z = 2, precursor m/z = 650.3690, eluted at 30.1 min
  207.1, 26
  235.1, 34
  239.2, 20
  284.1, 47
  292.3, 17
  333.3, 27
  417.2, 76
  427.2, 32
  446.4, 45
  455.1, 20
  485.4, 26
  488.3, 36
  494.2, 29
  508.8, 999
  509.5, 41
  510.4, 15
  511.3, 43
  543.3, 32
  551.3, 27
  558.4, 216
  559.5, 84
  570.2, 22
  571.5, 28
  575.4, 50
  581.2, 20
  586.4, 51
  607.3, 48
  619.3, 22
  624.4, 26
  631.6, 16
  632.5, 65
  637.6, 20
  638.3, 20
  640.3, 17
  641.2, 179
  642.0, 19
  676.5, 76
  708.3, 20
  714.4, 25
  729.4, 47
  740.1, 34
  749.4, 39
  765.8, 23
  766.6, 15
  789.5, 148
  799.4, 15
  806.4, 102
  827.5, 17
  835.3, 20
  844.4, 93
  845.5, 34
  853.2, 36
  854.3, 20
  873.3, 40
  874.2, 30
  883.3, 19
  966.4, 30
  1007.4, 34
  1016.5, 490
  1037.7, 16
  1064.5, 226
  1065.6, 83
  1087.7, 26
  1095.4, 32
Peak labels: 508.8 y10++, 1016.5 y10, 558.4 y6-NH3, 641.2 parent-H2O++, 789.5 y8, 559.5 y6-NH3 iso1, 417.2 y4, 575.4 y6, 511.3 b5, 488.3 y5, 494.2 b5-NH3, 624.4 b6, 1087.7 y11
Proposed peptides:
1. LVANILTSAGANR (prob. 0.99)
Modified residues: none | Elemental formula: C55H98N18O18 | Theoretical neutral mass: 1298.7306 Da | Error: -5.5 ppm | Explained intensity: 56% | Bond coverage: 7 of 12 | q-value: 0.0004 | Protein match: Ribose-phosphate pyrophosphokinase (prs_2, A0A136WBG1) | Protein positions: 116-128 | Protein's organism: Anaerotignum neopropionicum | Residues the ladder does not order: L1-V2, N4-I5, G10-R13

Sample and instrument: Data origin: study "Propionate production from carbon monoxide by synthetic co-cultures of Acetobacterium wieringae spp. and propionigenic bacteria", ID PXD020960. Organisms in this study: Acetobacterium wieringae and Anaerotignum neopropionicum DSM 3847. Conditions of this sample: strain: Acetobacterium wieringae strain JM + Anaerotignum neopropionicum DSM 3847; material: cell pellet; treatment: carbon monoxide with 20 mM acetate; medium: basal medium with 1 mM formate, 0.1 g/L yeast extract, 20 mM acetate, CO/N2/CO2 (50:30:20) headspace; time: day 15; extract: SDS lysate, in-gel trypsin digest; fraction: gel slice 2. The digest was prepared with trypsin. Recorded with CID fragmentation (instrument: LTQ Orbitrap). Low-resolution MS/MS; allow 0.5 m/z on fragment masses.